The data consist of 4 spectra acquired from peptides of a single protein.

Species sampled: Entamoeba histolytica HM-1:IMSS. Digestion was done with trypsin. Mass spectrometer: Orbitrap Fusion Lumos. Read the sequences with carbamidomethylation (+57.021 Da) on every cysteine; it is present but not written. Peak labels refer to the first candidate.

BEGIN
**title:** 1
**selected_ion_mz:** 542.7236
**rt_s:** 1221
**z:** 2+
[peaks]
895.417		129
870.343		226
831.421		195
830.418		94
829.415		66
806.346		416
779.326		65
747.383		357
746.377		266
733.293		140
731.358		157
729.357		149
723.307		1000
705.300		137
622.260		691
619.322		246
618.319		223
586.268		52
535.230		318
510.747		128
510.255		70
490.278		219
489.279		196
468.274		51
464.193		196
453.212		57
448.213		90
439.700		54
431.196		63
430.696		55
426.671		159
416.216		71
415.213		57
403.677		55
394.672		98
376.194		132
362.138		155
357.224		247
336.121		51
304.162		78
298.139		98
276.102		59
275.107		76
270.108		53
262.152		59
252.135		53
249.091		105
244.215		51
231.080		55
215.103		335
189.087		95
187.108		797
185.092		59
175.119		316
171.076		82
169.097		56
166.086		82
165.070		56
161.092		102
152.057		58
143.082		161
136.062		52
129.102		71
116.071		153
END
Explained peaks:
* 161.092 = internal TS-CO
* 171.076 = internal TS-H2O
* 175.119 = y1
* 187.108 = a2
* 189.087 = internal TS
* 215.103 = b2
* 231.080 = internal M[+15.9949]T-H2O
* 249.091 = internal M[+15.9949]T
* 298.139 = b3-CH4SO
* 304.162 = y2
* 336.121 = internal M[+15.9949]TS
* 362.138 = b3
* 426.671 = y7-H2O++
* 464.193 = y3
* 535.230 = y4
* 622.260 = y5
* 705.300 = y6-H2O
* 723.307 = y6
* 806.346 = y7-CH4SO
* 870.343 = y7
Potential peptides:
  DVM[+15.9949]TSACER 0.99

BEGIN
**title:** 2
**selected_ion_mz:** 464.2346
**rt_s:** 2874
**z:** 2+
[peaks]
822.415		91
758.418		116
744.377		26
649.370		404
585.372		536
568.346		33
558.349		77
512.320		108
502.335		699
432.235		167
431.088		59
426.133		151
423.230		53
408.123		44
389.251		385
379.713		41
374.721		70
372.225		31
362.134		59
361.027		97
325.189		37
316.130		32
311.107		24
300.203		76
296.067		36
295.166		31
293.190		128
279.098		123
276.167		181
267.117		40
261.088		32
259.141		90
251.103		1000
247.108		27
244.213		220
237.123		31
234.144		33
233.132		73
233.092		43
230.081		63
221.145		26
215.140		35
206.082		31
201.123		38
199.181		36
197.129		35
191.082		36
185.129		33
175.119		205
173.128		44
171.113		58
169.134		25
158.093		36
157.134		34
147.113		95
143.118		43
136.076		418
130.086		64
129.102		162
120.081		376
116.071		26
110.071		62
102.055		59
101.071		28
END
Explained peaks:
* 136.076 = imm. Y
* 158.093 = y1-NH3
* 175.119 = y1
* 197.129 = internal LT-H2O
* 215.140 = internal LT
* 251.103 = a2
* 259.141 = y2-NH3
* 261.088 = b2-H2O
* 276.167 = y2
* 279.098 = b2
* 293.190 = y5-CH4SO++
* 311.107 = internal YM[+15.9949]
* 325.189 = y5++
* 362.134 = b3-CH4SO
* 372.225 = y3-NH3
* 389.251 = y3
* 408.123 = b3-H2O
* 426.133 = b3
* 432.235 = precursor-CH4SO++
* 502.335 = y4
* 585.372 = y5-CH4SO
* 649.370 = y5
Potential peptides:
  DYM[+15.9949]ILTR 0.99

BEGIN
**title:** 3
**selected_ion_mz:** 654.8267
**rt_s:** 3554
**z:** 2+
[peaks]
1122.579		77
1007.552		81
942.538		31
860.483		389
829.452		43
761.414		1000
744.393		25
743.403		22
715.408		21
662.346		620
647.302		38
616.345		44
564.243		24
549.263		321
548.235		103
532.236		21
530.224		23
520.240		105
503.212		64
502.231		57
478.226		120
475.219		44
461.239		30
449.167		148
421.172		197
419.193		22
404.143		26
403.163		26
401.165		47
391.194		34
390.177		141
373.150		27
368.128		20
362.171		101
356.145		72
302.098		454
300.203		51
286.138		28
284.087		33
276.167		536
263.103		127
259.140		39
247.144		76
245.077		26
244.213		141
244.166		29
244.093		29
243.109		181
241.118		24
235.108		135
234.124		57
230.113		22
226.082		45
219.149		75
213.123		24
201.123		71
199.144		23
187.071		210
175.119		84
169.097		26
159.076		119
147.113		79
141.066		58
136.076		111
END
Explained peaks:
* 159.076 = a2
* 175.119 = y1
* 187.071 = b2
* 199.144 = internal VV
* 219.149 = internal FV-CO
* 235.108 = internal DF-CO
* 245.077 = internal ED
* 247.144 = internal FV
* 259.140 = y2-NH3
* 263.103 = internal DF
* 276.167 = y2
* 284.087 = b3-H2O
* 302.098 = b3
* 362.171 = internal DFV
* 391.194 = y3
* 421.172 = a4
* 449.167 = b4
* 461.239 = internal DFVV
* 478.226 = y4
* 520.240 = a5
* 530.224 = b5-H2O
* 532.236 = y5-NH3
* 548.235 = b5
* 549.263 = y5
* 647.302 = b6
* 662.346 = y6
* 743.403 = y7-H2O
* 744.393 = y7-NH3
* 761.414 = y7
* 860.483 = y8
* 1007.552 = y9
* 1122.579 = y10
Potential peptides:
  GEDFVVIASDTR 0.99

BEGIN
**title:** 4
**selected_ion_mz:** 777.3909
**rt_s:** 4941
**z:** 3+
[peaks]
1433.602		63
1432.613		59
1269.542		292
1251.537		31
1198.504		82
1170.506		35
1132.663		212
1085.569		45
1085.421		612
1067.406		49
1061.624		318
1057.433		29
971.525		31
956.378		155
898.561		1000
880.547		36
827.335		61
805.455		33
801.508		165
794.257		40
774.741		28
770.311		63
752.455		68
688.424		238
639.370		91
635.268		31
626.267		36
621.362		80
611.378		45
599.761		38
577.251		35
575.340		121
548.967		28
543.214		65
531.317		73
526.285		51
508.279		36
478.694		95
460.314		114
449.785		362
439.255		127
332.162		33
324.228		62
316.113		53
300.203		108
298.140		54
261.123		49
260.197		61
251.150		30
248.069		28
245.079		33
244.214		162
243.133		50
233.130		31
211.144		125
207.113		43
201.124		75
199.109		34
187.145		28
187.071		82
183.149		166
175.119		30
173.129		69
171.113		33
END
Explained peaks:
* 173.129 = internal SL-CO
* 183.149 = internal PL-CO
* 187.071 = internal GE
* 187.145 = y3++
* 201.124 = internal SL
* 211.144 = internal PL
* 233.130 = internal YP-CO
* 243.133 = internal EL
* 248.069 = internal SC
* 260.197 = y2
* 261.123 = internal YP
* 316.113 = internal GEE
* 324.228 = internal PLL
* 332.162 = internal AYP
* 439.255 = internal PLLD
* 449.785 = y8++
* 460.314 = y4
* 478.694 = b9++
* 526.285 = internal PLLDS
* 531.317 = y9++
* 543.214 = b10++
* 575.340 = y5
* 599.761 = b11++
* 626.267 = b5
* 639.370 = internal PLLDSL
* 688.424 = y6
* 770.311 = b7
* 801.508 = y7
* 827.335 = b8
* 880.547 = y8-H2O
* 898.561 = y8
* 956.378 = b9
* 1057.433 = a10
* 1061.624 = y9
* 1067.406 = b10-H2O
* 1085.421 = b10
* 1132.663 = y10
* 1170.506 = a11
* 1198.504 = b11
* 1251.537 = b12-H2O
* 1269.542 = b12
* 1432.613 = b13
Potential peptides:
  KYSCSGSGEELAYPLLDSLLK 0.99

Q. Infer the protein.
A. Proteasome beta subunit, putative (EHI_174670, C4LZL2).

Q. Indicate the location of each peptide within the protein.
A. GEDFVVIASDTR (36-47), DYMILTR (51-57), KYSCSGSGEELAYPLLDSLLK (153-173), DVMTSACER (190-198).

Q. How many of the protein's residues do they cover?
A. Coverage = 49/226 residues = 22%.